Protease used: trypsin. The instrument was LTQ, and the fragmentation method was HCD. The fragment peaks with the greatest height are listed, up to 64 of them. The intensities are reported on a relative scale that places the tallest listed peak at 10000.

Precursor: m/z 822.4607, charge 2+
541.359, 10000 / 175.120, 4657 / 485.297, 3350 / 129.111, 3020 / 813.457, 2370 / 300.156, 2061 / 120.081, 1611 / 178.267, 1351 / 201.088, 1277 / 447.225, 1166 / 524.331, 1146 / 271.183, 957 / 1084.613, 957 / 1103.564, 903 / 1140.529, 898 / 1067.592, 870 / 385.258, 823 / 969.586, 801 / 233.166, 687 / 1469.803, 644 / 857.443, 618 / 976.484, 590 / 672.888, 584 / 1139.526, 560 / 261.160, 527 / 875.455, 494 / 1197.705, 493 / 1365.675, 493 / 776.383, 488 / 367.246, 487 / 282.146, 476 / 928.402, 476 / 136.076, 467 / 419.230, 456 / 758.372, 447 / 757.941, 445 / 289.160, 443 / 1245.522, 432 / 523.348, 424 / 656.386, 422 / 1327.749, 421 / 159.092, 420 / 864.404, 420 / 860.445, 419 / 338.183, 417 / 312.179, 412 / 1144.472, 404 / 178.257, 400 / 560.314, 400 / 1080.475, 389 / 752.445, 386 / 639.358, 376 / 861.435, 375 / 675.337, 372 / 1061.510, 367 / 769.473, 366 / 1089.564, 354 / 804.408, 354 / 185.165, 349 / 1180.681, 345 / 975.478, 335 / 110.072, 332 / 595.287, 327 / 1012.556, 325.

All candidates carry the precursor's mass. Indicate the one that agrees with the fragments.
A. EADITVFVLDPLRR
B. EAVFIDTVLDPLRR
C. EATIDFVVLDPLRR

Pick B, EAVFIDTVLDPLRR.

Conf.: confident, 99%
Peak identities: y4 541.359 | y1 175.120 | y8++ 485.297 | prec-H2O++ 813.457 | b3 300.156 | F immonium 120.081 | b2 201.088 | b4 447.225 | y4-NH3 524.331 | y9 1084.613 | b10 1103.564 | y9-NH3 1067.592 | y8 969.586 | internal-FI-CO 233.166 | b13 1469.803 | b8-H2O 857.443 | y11++ 672.888 | internal-FI 261.160 | b8 875.455 | y10 1197.705 | b7 776.383 | internal-PLR 367.246 | b3-H2O 282.146 | a4 419.230 | b7-H2O 758.372 | y13++ 757.941 | y4-H2O 523.348 | y5 656.386 | y11-NH3 1327.749 | b5 560.314 | y6-NH3 752.445 | y5-NH3 639.358 | b6 675.337 | y6 769.473 | y10-NH3 1180.681